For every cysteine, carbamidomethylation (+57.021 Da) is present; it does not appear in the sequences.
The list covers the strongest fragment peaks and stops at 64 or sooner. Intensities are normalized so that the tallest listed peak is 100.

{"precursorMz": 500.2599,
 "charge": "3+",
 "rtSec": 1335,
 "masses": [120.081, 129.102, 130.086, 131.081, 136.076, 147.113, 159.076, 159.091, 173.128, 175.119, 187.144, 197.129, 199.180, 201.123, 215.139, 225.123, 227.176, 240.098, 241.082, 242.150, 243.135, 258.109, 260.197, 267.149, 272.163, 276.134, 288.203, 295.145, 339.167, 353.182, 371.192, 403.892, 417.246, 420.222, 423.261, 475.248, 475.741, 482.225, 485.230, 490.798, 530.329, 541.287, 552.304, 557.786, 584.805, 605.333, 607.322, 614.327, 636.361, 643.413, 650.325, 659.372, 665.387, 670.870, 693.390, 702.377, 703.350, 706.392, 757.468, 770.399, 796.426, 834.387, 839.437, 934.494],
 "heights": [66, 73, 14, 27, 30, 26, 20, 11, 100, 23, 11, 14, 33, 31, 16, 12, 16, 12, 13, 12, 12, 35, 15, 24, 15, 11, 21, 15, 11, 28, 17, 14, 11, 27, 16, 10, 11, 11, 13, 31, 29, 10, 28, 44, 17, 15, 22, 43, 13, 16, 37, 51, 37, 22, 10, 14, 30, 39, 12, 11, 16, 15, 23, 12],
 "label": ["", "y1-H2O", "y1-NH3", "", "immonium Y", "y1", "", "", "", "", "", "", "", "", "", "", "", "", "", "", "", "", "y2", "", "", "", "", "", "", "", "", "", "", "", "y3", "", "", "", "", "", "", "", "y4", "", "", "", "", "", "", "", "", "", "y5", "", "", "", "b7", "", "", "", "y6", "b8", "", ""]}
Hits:
* GMLKDSAMLEYLK	99%
PTMs: none
Elemental formula: C66H111N15O20S2
Calculated mass: 1497.7571 Da
Mass error: +0.5 ppm
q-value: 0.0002
Protein: Ezrin (Ezr, P26040)
Location: 181-193
Organism: Mus musculus
Neutral mass: 1497.758 Da
Residues whose order the peaks leave open: G1-A7

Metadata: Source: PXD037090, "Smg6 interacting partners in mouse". Species of origin: Mus musculus. The sample: material: chromatoid body from testis; genotype: Smg6 germ-cell conditional knockout (Ngn3-Cre); extract: DDX4 immunoprecipitation (chromatoid body isolation). The protein sample was treated with trypsin for digestion. Instrument: LTQ Orbitrap Elite (fragmentation by HCD).